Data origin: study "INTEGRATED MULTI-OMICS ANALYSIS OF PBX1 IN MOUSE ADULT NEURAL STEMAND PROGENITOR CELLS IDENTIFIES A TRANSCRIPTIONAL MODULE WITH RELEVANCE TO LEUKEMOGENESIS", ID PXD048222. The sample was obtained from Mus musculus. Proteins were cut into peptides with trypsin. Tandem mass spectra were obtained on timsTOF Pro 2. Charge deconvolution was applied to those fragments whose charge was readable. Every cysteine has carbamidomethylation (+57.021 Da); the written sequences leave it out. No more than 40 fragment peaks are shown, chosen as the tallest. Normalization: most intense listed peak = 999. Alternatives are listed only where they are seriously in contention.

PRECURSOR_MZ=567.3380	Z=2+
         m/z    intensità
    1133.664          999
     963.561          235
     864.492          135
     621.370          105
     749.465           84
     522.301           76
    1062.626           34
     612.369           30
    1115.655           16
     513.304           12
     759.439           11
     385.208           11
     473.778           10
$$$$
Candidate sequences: {"AVVDKVFLSR": "99%"}
PTMs: none; Formula: C52H88N14O14; Error: +0.9 ppm; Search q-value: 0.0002; Source protein: ATP-binding cassette sub-family D member 3 (Abcd3, P55096); Residues: 57-66; Organism: Mus musculus; Precursor neutral mass: 1132.661 Da
Fragment annotation:
- 385.208: b4
- 513.304: b5
- 522.301: y4
- 612.369: b6
- 621.370: y5
- 749.465: y6
- 759.439: b7
- 864.492: y7
- 963.561: y8
- 1062.626: y9
- 1133.664: prec